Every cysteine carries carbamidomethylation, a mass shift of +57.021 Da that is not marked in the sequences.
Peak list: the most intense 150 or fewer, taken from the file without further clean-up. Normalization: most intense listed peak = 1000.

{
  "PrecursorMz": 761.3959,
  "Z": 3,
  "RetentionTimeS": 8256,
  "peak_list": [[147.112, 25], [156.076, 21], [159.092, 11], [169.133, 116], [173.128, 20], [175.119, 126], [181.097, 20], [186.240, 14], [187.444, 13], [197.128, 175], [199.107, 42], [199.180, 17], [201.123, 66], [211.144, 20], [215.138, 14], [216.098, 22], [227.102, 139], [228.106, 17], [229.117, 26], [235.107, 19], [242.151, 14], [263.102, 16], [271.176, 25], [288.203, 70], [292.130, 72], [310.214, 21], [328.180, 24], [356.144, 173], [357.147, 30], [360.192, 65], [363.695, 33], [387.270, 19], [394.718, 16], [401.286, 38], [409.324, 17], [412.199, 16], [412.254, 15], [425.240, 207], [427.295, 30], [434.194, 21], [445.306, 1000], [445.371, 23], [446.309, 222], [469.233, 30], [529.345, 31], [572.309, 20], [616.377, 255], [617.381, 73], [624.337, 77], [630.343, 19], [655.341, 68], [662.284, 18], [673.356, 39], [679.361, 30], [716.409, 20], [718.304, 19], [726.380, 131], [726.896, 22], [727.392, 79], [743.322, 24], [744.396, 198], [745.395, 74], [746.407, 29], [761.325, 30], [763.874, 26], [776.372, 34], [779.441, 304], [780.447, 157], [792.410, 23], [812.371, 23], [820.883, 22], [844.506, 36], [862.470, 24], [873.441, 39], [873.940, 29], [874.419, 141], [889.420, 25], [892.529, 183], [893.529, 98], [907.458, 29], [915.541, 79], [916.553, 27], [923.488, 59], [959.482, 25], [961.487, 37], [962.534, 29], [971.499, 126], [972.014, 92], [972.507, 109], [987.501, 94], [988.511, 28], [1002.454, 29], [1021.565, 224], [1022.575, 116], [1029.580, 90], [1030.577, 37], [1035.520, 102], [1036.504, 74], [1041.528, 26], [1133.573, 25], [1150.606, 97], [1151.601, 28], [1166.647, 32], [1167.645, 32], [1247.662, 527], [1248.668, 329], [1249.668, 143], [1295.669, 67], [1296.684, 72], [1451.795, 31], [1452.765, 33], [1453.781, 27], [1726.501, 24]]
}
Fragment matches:
175.119,y1 +R
288.203,y2 +L
401.286,y3 +I
529.345,y4 +Q
616.377,y5 +S
779.441,y6 +Y
892.529,y7 +L
1021.565,y8 +E
1150.606,y9 +E
1247.662,y10 +P
624.337,y10++
197.128,b2 +PV
310.214,b3 +L
425.240,b4 +D
572.309,b5 +F
673.356,b6 +T
744.396,b7 +A
907.458,b8 +Y
1035.520,b9 +Q
271.176,y2-NH3
1133.573,y9-NH3
679.361,y11-H2O++
655.341,b6-H2O
726.380,b7-H2O
169.133,a2
199.107,int. PE-CO
201.123,int. LD-CO
216.098,int. SQ
227.102,int. PE
229.117,int. LD
235.107,int. AY
242.151,int. QI
263.102,int. DF
292.130,int. YQ
356.144,int. PEE
469.233,int. PEEL
228.106,int. PE isotope
357.147,int. PEE isotope
617.381,y5 isotope
745.395,b7 isotope
780.447,y6 isotope
893.529,y7 isotope
1022.575,y8 isotope
1151.601,y9 isotope
1248.668,y10 isotope
1249.668,y10 2nd isotope
Proposed peptides: {"PVLDFTAYQPEELYSQILR": "99%"}
Mods: none
Theoretical neutral mass: 2281.1630 Da
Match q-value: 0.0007
Order not shown by the fragments: P1-V2

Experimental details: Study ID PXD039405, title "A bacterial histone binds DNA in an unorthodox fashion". Sample details: organism: Bdellovibrio bacteriovorus; material: cells; extract: whole cell extract; method: Q Exactive, HCD, 120 min gradient. Proteolytic enzyme: trypsin. Spectra were acquired by HCD fragmentation.